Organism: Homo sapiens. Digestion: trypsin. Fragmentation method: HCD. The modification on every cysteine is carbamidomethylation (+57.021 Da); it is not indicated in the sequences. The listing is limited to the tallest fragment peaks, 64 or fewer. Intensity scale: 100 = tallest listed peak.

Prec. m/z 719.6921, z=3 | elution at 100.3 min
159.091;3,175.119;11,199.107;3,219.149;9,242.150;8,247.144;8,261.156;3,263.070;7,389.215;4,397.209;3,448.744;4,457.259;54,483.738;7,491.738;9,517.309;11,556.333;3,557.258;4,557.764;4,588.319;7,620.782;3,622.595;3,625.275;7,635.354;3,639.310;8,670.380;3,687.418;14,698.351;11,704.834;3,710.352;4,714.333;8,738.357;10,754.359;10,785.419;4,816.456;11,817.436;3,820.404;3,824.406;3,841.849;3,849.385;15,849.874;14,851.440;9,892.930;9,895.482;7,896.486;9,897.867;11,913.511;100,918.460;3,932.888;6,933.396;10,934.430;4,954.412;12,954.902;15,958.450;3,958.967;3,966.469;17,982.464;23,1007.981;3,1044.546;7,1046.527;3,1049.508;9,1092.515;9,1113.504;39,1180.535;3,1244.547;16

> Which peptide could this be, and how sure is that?
#1 AAVMHDILDM[Oxidation]MPEGIKQNK (prob. 0.99)

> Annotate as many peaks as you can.
242.150 = b3, 261.156 = y2, 263.070 = int. DM[Oxidation], 389.215 = y3, 397.209 = int. PEGI, 448.744 = y8-NH3++, 457.259 = y8++, 483.738 = b9++, 517.309 = y4, 557.258 = b10++, 557.764 = b10++ iso1, 625.275 = b6, 639.310 = y16+++, 670.380 = y6-NH3, 687.418 = y6, 698.351 = prec-CH4SO+++, 710.352 = y12++, 738.357 = b7, 816.456 = y7, 824.406 = y14++, 851.440 = b8, 892.930 = y15++, 896.486 = y8-NH3, 913.511 = y8, 958.450 = y16++, 966.469 = b9, 1007.981 = y17++, 1044.546 = y9, 1049.508 = b10-CH4SO, 1113.504 = b10, 1244.547 = b11